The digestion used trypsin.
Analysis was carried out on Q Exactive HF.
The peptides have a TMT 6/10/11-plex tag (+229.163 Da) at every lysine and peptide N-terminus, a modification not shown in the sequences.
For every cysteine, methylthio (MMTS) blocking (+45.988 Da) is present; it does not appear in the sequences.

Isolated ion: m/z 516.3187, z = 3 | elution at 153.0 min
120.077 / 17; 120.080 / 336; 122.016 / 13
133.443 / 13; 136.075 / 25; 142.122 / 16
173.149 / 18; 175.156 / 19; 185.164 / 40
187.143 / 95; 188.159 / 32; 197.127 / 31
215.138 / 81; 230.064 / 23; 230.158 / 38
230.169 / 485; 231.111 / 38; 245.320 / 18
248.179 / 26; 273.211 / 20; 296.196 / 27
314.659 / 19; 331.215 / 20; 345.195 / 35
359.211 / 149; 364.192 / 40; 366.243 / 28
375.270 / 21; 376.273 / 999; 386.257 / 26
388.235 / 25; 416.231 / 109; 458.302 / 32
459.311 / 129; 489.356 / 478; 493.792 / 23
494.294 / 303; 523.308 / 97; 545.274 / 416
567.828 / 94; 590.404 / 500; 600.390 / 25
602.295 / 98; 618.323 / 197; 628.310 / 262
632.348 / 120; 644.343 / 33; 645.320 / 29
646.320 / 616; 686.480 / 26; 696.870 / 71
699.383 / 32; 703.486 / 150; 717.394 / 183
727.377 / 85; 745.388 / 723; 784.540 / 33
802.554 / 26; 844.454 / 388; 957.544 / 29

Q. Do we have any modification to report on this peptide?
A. The answer is no.

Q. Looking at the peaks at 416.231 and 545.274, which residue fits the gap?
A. Gap of 129.043 observed, consistent with residue mass 129.043 for glutamate (E).

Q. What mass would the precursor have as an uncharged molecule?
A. It comes to 1545.934 Da, via (m/z − 1.00728) × 3.

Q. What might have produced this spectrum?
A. {"EGETVVLTLK": "99%"}

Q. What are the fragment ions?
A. y1 = 376.273, y2 = 489.356, y3 = 590.404, y4 = 703.486, y5 = 802.554, b1 = 359.211, b2 = 416.231, b3 = 545.274, b4 = 646.320, b5 = 745.388, b6 = 844.454, b7 = 957.544, y5-H2O = 784.540, b4-H2O = 628.310, b5-H2O = 727.377, a1 = 331.215, a2 = 388.235, a4 = 618.323, a5 = 717.394, internal LT-CO = 187.143, internal LT-H2O = 197.127, internal LT = 215.138, whole tag = 230.169

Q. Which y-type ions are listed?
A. y1, y2, y3, y4 and y5.

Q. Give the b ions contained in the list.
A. b1, b2, b3, b4, b5, b6 and b7.

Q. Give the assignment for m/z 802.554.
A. At m/z 802.554 the ion is y5, which denotes the last 5 residues (VLTLK), charge 1+.

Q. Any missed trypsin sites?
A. No missed sites.